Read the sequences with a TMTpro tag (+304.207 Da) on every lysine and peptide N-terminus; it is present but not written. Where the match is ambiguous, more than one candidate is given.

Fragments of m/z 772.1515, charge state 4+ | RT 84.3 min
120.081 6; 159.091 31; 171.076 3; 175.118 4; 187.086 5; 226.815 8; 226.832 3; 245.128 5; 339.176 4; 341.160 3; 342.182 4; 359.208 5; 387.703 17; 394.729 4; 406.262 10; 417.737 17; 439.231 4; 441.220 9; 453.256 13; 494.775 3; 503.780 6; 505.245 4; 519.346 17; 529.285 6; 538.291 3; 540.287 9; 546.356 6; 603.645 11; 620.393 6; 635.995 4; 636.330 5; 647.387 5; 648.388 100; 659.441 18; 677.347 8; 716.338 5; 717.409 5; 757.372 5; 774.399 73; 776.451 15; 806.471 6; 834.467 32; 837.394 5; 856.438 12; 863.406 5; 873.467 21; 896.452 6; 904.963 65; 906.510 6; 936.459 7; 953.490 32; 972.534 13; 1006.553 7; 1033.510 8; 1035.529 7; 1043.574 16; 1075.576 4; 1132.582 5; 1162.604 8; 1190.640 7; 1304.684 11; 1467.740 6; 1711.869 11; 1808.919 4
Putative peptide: TLEWATSSPPPFYNFAVVPHVHER
Conf.: 0.99
Modified residues: only the fixed ones
Theoretical neutral mass: 3084.5782 Da
Precursor error: -0.4 ppm
Explained intensity: 78%
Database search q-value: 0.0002
Fragment assignments:
120.081  immonium F
159.091  immonium W
175.118  y_1
245.128  internal-PF
339.176  y_5^2
342.182  internal-PPF
387.703  y_6^2
406.262  b_1
439.231  internal-PPPF
441.220  y_3
505.245  internal-PPFY
519.346  b_2
540.287  y_4
603.645  y_15^3
620.393  a_3
635.995  y_16^3
636.330  y_16^3 isotope
648.388  b_3
677.347  y_5
716.338  internal-PPPFYN
757.372  y_6-NH3
774.399  y_6
806.471  a_4
834.467  b_4
856.438  y_14^2
873.467  y_7
896.452  y_15-NH3^2
904.963  y_15^2
953.490  y_16^2
972.534  y_8
1006.553  b_6
1043.574  y_9
1075.576  b_7-H2O
1162.604  b_8-H2O
1190.640  y_10
1304.684  y_11
1467.740  y_12
1711.869  y_14
1808.919  y_15

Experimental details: Protein cleavage by trypsin. Data were collected on Orbitrap Fusion Lumos.